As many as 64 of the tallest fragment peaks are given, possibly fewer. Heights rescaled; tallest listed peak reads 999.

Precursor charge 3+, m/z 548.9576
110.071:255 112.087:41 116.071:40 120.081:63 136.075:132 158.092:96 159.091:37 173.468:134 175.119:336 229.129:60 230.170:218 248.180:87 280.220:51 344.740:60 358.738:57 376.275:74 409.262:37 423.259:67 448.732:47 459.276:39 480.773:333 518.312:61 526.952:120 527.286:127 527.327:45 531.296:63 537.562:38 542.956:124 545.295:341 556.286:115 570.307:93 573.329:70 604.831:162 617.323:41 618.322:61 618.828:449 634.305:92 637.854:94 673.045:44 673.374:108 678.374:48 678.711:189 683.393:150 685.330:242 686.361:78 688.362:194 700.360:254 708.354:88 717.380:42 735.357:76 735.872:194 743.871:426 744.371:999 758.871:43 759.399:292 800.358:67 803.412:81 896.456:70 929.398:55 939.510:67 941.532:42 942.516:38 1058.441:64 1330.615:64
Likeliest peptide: [+229.1629]-K[+229.1629]EEDEFYAR
Assignment confidence: very strong
Molecular formula: C68[13C]8H115N15[15N]2O23 | Theoretical neutral mass: 1643.8561 Da | Cleavages seen: 8 of 8 | From protein: non-specific serine/threonine protein kinase (CTHT_0023200, G0S4Q9) | Neutral mass: 1643.851 Da | Residues whose order the peaks leave open: none
Peak labels: 112.09 (immonium R-NH3) | 120.08 (immonium F) | 136.08 (immonium Y) | 158.09 (y(1)-NH3) | 175.12 (y(1)) | 229.13 (y(2)-NH3) | 230.17 (intact tag) | 358.74 (b(2)^2) | 423.26 (b(3)^2) | 480.77 (b(4)^2) | 542.96 (prec-H2O^3) | 545.30 (b(5)^2) | 556.29 (y(4)) | 618.83 (b(6)^2) | 685.33 (y(5)) | 700.36 (b(7)^2) | 735.87 (b(8)^2) | 800.36 (y(6)) | 929.40 (y(7)) | 1058.44 (y(8))

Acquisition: The specimen is from Thermochaetoides thermophila. The sample: strain: CGMCC 3.17990; material: mycelium; medium: CCM medium; time: 3 days growth; temperature: 30, 50 and 55 °C mixed in one TMT set; fraction: 3. Digestion protease: trypsin. Fragmentation was carried out by HCD, with Q Exactive Plus as the instrument.